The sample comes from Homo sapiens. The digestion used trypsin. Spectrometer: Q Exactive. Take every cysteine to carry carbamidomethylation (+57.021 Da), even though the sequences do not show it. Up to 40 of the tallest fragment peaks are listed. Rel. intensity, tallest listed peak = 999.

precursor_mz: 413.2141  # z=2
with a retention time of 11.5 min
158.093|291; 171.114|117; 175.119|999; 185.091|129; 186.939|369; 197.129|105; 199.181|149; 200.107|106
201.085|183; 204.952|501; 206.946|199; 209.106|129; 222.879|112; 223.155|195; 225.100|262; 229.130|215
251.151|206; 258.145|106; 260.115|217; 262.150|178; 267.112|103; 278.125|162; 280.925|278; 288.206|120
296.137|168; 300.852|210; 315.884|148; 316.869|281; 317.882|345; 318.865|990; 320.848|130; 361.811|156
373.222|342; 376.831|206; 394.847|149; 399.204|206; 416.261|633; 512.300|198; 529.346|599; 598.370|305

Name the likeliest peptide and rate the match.
SPESHLR 0.95

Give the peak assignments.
[(158.093, "y1-NH3"), (175.119, "y1"), (185.091, "b2"), (288.206, "y2"), (512.300, "y4")]

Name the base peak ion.
m/z 175.119 is identified as y1, representing the last residue (R), charge 1+.